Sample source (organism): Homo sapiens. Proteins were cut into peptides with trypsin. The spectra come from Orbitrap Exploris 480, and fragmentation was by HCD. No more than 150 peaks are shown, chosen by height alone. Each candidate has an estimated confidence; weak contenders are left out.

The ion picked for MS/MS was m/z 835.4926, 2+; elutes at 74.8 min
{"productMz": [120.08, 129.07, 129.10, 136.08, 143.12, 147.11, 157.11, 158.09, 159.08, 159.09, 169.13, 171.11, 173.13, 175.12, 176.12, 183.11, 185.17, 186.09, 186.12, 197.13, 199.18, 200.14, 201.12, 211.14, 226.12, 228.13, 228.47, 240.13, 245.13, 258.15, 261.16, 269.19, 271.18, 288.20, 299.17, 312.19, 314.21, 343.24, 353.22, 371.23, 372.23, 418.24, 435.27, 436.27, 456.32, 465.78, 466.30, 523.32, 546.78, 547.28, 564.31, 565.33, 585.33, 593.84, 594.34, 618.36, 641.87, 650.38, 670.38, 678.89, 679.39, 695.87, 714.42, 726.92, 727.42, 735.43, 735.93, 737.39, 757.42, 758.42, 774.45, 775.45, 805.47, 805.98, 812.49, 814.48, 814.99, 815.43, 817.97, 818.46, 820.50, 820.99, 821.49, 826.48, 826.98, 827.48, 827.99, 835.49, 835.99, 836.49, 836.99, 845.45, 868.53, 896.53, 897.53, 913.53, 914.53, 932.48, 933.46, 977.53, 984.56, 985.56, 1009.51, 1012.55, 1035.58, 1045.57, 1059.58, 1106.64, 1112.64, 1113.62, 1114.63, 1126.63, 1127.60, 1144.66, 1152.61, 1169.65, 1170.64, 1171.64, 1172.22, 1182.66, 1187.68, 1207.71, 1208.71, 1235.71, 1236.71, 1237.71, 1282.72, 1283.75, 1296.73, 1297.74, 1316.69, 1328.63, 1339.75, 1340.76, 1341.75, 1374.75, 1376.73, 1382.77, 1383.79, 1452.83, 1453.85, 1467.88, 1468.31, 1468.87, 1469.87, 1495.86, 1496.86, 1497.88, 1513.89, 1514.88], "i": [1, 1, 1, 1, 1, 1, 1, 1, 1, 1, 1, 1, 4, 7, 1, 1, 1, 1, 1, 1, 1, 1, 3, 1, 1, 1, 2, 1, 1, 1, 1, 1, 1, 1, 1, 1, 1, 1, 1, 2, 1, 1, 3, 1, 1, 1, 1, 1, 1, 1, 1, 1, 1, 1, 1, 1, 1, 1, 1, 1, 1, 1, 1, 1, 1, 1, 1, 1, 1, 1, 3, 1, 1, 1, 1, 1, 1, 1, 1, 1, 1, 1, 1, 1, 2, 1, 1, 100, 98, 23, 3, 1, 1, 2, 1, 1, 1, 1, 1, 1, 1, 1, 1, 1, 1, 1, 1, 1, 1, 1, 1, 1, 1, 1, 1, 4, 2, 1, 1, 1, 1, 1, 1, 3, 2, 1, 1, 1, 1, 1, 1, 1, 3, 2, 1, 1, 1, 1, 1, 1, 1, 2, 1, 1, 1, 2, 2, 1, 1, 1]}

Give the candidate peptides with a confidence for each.
#1 SILGLGQARPLEFLR (firm)

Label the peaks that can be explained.
120.08 (imm F); 143.12 (int LG-CO); 157.11 (y1-H2O); 158.09 (y1-NH3); 171.11 (int LG); 173.13 (a2); 175.12 (y1); 176.12 (y1 13C); 183.11 (b2-H2O); 186.09 (int GQ); 201.12 (b2); 211.14 (int PL); 228.13 (int GLG); 261.16 (int FL); 271.18 (y2-NH3); 288.20 (y2); 299.17 (int LGQ); 314.21 (b3); 343.24 (a4); 353.22 (b4-H2O); 371.23 (b4); 372.23 (b4 13C); 418.24 (y3-NH3); 435.27 (y3); 436.27 (y3 13C); 465.78 (y7++); 466.30 (b5-H2O); 523.32 (b6-H2O); 547.28 (y4-NH3); 564.31 (y4); 565.33 (y9++); 585.33 (y10-NH3++); 593.84 (y10++); 594.34 (y10++ 13C); 618.36 (b12++); 641.87 (y11-NH3++); 650.38 (y11++); 670.38 (y12-NH3++); 678.89 (y12++); 679.39 (y12++ 13C); 726.92 (y13-NH3++); 735.43 (y13++); 735.93 (y13++ 13C); 757.42 (y6-NH3); 774.45 (y6); 775.45 (y6 13C); 826.48 (p-H2O++); 826.98 (p-NH3++); 827.48 (p-NH3++ 13C); 835.49 (p++); 835.99 (p++ 13C); 836.49 (p++ 13C2); 836.99 (p++ 13C3); 868.53 (a9); 896.53 (b9); 897.53 (b9 13C); 913.53 (y7-NH3); 914.53 (y7-NH3 13C); 984.56 (y8-NH3); 985.56 (y8-NH3 13C); 1169.65 (y10-NH3); 1170.64 (y10-NH3 13C); 1171.64 (y10-NH3 13C2); 1235.71 (b12); 1236.71 (b12 13C); 1237.71 (b12 13C2); 1282.72 (y11-NH3); 1339.75 (y12-NH3); 1340.76 (y12-NH3 13C); 1341.75 (y12-NH3 13C2); 1382.77 (b13); 1452.83 (y13-NH3); 1467.88 (a14); 1468.87 (a14 13C); 1469.87 (a14 13C2); 1495.86 (b14); 1496.86 (b14 13C)

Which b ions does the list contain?
b2, b3, b4, b9, b12, b13 and b14.

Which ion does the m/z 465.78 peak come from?
The ion y7++ gives the peak at m/z 465.78; it corresponds to the last 7 residues (RPLEFLR), charge 2+.